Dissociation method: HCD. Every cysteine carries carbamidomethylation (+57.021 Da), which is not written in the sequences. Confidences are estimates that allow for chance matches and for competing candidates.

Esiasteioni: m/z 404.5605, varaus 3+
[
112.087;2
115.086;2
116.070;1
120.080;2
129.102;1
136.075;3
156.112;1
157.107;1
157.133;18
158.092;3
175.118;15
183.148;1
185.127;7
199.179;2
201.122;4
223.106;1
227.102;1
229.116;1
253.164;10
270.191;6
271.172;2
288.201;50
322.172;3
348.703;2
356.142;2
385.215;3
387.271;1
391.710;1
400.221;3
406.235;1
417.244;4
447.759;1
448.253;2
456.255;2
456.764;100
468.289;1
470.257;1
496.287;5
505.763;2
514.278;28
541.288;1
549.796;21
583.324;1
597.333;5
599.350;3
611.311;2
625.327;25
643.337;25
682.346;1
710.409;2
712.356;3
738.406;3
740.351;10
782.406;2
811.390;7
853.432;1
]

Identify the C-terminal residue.
R (arginine).

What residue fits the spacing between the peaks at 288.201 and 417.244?
The peaks are 129.043 apart, matching glutamate (E) with residue mass 129.043.

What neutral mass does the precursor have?
Using (m/z − 1.00728) × 3, the mass is 1210.660 Da.

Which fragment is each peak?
{"175.118": "y1 +R", "288.201": "y2 +I", "417.244": "y3 +E", "643.337": "y5 +PE", "322.172": "y5(2+)", "400.221": "y6(2+) +R", "456.764": "y7(2+) +L", "514.278": "y8(2+) +D", "549.796": "y9(2+) +A", "185.127": "b2 +LA", "157.107": "y1-H2O", "158.092": "y1-NH3", "270.191": "y2-H2O", "271.172": "y2-NH3", "625.327": "y5-H2O", "782.406": "y6-NH3", "391.710": "y6-NH3(2+)", "447.759": "y7-H2O(2+)", "448.253": "y7-NH3(2+)", "505.763": "y8-NH3(2+)", "541.288": "y9-NH3(2+)", "157.133": "a2", "201.122": "int DL-CO", "227.102": "int PE", "229.116": "int DL", "356.142": "int PEE", "385.215": "int DLR", "456.255": "int ADLR", "496.287": "int LRPE", "112.087": "Imm-R-NH3"}

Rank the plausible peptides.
{"LADLRPEEIR": "99%"}

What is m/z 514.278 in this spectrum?
m/z 514.278 is y8(2+): the last 8 residues (DLRPEEIR), charge 2+.

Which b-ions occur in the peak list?
b2.